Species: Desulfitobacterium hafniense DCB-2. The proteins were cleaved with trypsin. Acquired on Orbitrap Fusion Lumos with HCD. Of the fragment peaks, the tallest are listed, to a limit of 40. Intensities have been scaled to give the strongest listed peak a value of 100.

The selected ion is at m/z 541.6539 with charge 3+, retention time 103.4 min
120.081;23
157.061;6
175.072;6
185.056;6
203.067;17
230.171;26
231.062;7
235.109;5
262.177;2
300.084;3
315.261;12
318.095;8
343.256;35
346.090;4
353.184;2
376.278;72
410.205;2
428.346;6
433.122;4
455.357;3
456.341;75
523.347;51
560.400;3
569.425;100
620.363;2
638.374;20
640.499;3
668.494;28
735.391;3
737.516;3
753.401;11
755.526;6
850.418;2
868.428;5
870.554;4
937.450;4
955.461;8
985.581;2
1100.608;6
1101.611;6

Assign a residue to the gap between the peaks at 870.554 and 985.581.
Gap of 115.027 observed, consistent with residue mass 115.027 for aspartate (D).

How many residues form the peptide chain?
Number of residues: 10.

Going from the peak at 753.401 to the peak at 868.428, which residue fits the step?
Between the peaks lies a gap of 115.027, matching aspartate (D), for which the residue mass is 115.027.

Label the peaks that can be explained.
376.278 y1 +K[+229.1629] | 523.347 y2 +F | 262.177 y2++ | 638.374 y3 +D | 753.401 y4 +D | 868.428 y5 +D | 955.461 y6 +S | 343.256 b1 +[+229.1629]-I | 456.341 b2 +I | 569.425 b3 +L | 668.494 b4 +V | 755.526 b5 +S | 870.554 b6 +D | 985.581 b7 +D | 1100.608 b8 +D | 620.363 y3-H2O | 735.391 y4-H2O | 850.418 y5-H2O | 937.450 y6-H2O | 737.516 b5-H2O | 315.261 a1 | 428.346 a2 | 640.499 a4 | 175.072 int SD-CO | 185.056 int SD-H2O | 203.067 int SD | 231.062 int DD | 300.084 int SDD-H2O | 318.095 int SDD | 346.090 int DDD | 433.122 int SDDD | 120.081 immonium F | 230.171 tag ion | 1101.611 b8 M+1

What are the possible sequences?
  [+229.1629]-IILVSDDDFK[+229.1629] 0.99